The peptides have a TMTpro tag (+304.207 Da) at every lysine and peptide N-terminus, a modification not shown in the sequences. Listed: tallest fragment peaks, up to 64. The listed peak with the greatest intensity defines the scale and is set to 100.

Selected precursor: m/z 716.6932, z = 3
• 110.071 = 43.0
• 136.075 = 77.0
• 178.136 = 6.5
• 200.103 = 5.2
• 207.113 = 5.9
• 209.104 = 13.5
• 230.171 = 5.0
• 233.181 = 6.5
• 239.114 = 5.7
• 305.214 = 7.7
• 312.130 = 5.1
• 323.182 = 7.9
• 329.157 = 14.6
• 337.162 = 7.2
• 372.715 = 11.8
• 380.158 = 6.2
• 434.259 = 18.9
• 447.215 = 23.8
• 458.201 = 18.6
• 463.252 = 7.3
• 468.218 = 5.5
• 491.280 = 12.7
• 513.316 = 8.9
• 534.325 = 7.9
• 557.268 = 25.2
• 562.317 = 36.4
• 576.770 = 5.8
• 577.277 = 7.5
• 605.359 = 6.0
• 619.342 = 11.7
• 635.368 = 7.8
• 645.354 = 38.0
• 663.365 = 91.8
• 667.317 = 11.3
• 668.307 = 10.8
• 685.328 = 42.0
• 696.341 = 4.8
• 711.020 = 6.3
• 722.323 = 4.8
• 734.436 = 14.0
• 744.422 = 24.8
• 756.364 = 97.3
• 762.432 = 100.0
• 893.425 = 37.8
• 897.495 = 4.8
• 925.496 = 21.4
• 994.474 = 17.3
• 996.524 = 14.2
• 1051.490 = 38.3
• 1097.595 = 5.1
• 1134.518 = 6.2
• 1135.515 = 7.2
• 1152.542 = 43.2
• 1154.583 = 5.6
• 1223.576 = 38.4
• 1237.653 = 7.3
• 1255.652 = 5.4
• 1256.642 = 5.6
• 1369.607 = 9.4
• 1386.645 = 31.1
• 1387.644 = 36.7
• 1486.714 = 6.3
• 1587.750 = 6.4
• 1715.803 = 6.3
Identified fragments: 329.16 y3 +D[Dehydrated]GR, 458.20 y4 +E, 557.27 y5 +V, 685.33 y6 +Q, 756.36 y7 +A, 893.43 y8 +H, 447.22 y8^2, 994.47 y9 +T, 1051.49 y10 +G, 1152.54 y11 +T, 576.77 y11^2, 1223.58 y12 +A, 1386.65 y13 +Y, 434.26 b1 +E, 491.28 b2 +G, 562.32 b3 +A, 663.37 b4 +T, 762.43 b5 +V, 925.50 b6 +Y, 1255.65 b10, 312.13 y3-NH3, 667.32 y6-H2O, 668.31 y6-NH3, 1135.52 y11-NH3, 1369.61 y13-NH3, 645.35 b4-H2O, 744.42 b5-H2O, 1237.65 b10-H2O, 534.33 a3, 635.37 a4, 734.44 a5, 711.02 precursor-NH3^3, 200.10 internal-AQ, 209.10 internal-HA, 239.11 internal-TH, 337.16 internal-HAQ, 110.07 imm H, 136.08 imm Y, 305.21 tag ion, 577.28 y11^2+i, 1387.64 y13+i
Ranking:
#1 EGATVYATGTHAQVED[Dehydrated]GR | strong, 85%
Modifications: dehydration on D16; Precursor error: +0.5 ppm; Share of listed intensity explained: 87%; Cleavages seen: 15 of 17; Taxon: Homo sapiens; Residues whose order the peaks leave open: D16-R18

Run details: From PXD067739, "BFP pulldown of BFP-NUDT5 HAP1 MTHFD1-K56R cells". Sample from Homo sapiens. BFP immunoprecipitation, FASP digestion, TMT labelling, pooling, high-pH fractionation into six fractions; nanoLC C18 30 min gradient on Orbitrap Fusion Lumos, DDA with HCD MS2 and a targeted inclusion list. The sample: strain: HAP1; material: cells; genotype: MTHFD1 K56R; extract: BFP pulldown. Digestion enzyme: trypsin. The instrument was Orbitrap Fusion Lumos, and the fragmentation method was HCD.